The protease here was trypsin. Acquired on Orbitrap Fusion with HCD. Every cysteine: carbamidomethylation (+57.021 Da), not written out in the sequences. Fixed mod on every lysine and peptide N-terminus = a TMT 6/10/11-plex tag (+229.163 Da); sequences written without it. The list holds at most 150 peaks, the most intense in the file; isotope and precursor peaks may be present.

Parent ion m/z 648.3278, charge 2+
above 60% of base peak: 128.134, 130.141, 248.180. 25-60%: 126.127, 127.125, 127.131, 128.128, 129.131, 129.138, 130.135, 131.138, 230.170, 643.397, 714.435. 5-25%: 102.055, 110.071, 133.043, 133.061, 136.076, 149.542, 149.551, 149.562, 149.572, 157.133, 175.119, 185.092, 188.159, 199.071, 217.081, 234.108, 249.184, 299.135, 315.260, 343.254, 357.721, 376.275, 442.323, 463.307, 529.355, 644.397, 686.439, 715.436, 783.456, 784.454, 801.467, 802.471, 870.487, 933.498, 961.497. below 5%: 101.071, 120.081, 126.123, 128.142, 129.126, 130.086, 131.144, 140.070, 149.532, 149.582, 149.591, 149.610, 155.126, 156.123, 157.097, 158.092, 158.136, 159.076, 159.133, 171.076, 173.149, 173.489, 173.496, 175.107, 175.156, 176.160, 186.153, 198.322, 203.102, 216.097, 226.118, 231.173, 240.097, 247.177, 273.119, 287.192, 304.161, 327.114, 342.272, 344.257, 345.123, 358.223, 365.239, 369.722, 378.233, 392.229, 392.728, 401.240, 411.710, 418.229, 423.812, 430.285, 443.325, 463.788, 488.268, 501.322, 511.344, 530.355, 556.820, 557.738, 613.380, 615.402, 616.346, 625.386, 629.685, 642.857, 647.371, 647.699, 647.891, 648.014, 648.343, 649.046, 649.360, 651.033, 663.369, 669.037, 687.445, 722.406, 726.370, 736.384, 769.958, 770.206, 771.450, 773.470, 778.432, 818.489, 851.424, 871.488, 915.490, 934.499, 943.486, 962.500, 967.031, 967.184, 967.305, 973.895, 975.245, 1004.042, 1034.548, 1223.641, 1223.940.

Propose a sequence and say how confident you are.
IVSNASCTTN
Certainty: confident, 99%

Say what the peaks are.
126.123 is reporter; 126.127 is reporter; 127.125 is reporter; 127.131 is reporter; 128.128 is reporter; 128.134 is reporter; 128.142 is reporter; 129.126 is reporter; 129.131 is reporter; 129.138 is reporter; 130.135 is reporter; 130.141 is reporter; 131.138 is reporter; 131.144 is reporter; 133.043 is Imm-C(cam); 133.061 is y1; 216.097 is y2-H2O; 217.081 is y2-NH3; 230.170 is cleaved tag; 231.173 is cleaved tag M+1; 234.108 is y2; 273.119 is internal SNA; 315.260 is a1; 343.254 is b1; 344.257 is b1 M+1; 442.323 is b2; 443.325 is b2 M+1; 511.344 is b3-H2O; 529.355 is b3; 530.355 is b3 M+1; 615.402 is a4; 625.386 is b4-H2O; 643.397 is b4; 644.397 is b4 M+1; 686.439 is a5; 687.445 is a5 M+1; 714.435 is b5; 715.436 is b5 M+1; 773.470 is a6; 783.456 is b6-H2O; 784.454 is b6-H2O M+1; 801.467 is b6; 802.471 is b6 M+1; 933.498 is a7; 934.499 is a7 M+1; 943.486 is b7-H2O; 961.497 is b7; 962.500 is b7 M+1

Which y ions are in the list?
y1 and y2.

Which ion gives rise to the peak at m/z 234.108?
m/z 234.108 is due to y2, that is, the last 2 residues (TN), charge 1+.

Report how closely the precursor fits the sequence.
The m/z should be 648.3268 in theory, so the error is +1.6 ppm.

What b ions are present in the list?
b1, b2, b3, b4, b5, b6 and b7.